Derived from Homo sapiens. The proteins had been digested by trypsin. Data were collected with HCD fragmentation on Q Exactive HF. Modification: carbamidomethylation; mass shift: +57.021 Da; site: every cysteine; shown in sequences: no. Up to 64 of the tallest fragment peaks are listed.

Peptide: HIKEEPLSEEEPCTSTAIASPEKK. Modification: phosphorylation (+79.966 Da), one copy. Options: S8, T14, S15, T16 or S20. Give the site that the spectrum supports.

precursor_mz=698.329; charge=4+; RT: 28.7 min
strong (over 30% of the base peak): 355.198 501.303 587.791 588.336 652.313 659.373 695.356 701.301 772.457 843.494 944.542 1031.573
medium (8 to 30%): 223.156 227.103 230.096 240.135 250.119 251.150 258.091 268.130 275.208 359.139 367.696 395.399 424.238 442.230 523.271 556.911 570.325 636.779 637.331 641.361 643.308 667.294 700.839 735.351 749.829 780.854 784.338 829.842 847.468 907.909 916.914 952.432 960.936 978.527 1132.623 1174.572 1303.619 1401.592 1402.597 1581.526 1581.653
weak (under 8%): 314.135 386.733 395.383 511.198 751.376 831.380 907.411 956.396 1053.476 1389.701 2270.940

The residue carrying it is S8: HIKEEPLS[+79.9663]EEEPCTSTAIASPEKK. y13++ at 695.356, b11++ at 701.301 and y11 at 1132.623 will fit S8 but will not fit T14. y13++ at 695.356, b11++ at 701.301 and y10 at 1031.573 can be explained by S8 but not by S15. Modification at S8 explains b11++ at 701.301, y9 at 944.542 and y10 at 1031.573; modification at T16 does not.

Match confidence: 0.99
Labelled peaks: 275.208 is y2 | 501.303 is y4 | 588.336 is y5 | 659.373 is y6 | 772.457 is y7 | 386.733 is y7++ | 843.494 is y8 | 944.542 is y9 | 1031.573 is y10 | 1132.623 is y11 | 1389.701 is y13 | 695.356 is y13++ | 251.150 is b2 | 637.331 is b5 | 367.696 is b6++ | 847.468 is b7 | 424.238 is b7++ | 636.779 is b10++ | 1401.592 is b11 | 701.301 is b11++ | 749.829 is b12++ | 829.842 is b13++ | 570.325 is y5-H2O | 641.361 is y6-H2O | 523.271 is b9-H3PO4++ | 1174.572 is b10-H3PO4 | 587.791 is b10-H3PO4++ | 1303.619 is b11-H3PO4 | 652.313 is b11-H3PO4++ | 700.839 is b12-H3PO4++ | 780.854 is b13-H3PO4++ | 831.380 is b14-H3PO4++ | 960.936 is b17-H3PO4++ | 223.156 is a2 | 227.103 is internal EP | 230.096 is internal PC-CO | 258.091 is internal PC | 314.135 is internal SPE | 355.198 is internal PEK | 359.139 is internal PCT | 442.230 is internal SPEK | 1402.597 is b11 isotope